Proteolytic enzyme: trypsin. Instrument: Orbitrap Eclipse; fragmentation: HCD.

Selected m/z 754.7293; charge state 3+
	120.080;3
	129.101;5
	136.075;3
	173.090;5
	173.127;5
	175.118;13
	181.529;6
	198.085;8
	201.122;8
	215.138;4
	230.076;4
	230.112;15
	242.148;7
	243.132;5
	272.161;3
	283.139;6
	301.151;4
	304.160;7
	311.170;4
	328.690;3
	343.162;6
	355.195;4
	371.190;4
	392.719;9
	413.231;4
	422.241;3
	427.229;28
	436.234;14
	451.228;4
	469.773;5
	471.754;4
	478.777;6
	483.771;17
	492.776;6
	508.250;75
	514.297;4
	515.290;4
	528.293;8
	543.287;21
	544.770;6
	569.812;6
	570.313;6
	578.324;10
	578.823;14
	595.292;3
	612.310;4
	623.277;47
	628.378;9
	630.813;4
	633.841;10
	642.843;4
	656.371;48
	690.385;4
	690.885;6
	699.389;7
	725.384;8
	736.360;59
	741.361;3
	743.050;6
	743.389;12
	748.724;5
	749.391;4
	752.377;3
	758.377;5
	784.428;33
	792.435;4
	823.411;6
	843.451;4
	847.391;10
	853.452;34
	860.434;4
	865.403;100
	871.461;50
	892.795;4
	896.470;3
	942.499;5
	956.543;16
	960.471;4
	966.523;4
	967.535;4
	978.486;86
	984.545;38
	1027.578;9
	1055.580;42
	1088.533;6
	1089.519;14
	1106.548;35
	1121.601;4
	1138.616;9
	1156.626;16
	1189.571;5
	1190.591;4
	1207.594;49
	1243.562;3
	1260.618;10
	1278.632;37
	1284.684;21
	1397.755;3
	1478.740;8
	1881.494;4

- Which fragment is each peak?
  y1 +R 175.118
y2 +E 304.160
y3 +F 451.228
y4 +G 508.250
y5 +D 623.277
y6 +L 736.360
y7 +E 865.403
y8 +L 978.486
y9 +Q 1106.548
y10 +T 1207.594
y11 +A 1278.632
y13 +SL 1478.740
b5 543.287
b6 +I 656.371
b6++ 328.690
b7 +Q 784.428
b7++ 392.719
b8 +S 871.461
b8++ 436.234
b9 +L 984.545
b9++ 492.776
b10 +A 1055.580
b10++ 528.293
b11 +T 1156.626
b11++ 578.823
b12 +Q 1284.684
b12++ 642.843
b13++ +L 699.389
y7-H2O 847.391
y8-H2O 960.471
y9-H2O 1088.533
y9-NH3 1089.519
y9-H2O++ 544.770
y10-H2O 1189.571
y10-H2O++ 595.292
y11-H2O 1260.618
y11-H2O++ 630.813
b8-H2O 853.452
b8-H2O++ 427.229
b9-H2O++ 483.771
b11-H2O 1138.616
b11-H2O++ 569.812
b12-H2O++ 633.841
b13-H2O++ 690.385
a5 515.290
a6 628.378
a9 956.543
precursor-H2O+++ 748.724
internal AT 173.090
internal SL-CO 173.127
internal SL 201.122
internal LE-CO 215.138
internal TQ 230.112
internal IQ 242.148
internal LE 243.132
internal SLA 272.161
internal ATQ-H2O 283.139
internal ATQ 301.151
internal QLE 371.190
immonium F 120.080
b11-H2O++ 13C 570.313
b13-H2O++ 13C 690.885

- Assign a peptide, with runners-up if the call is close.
  ARDSLIQSLATQLELDGFER (confidence 0.99)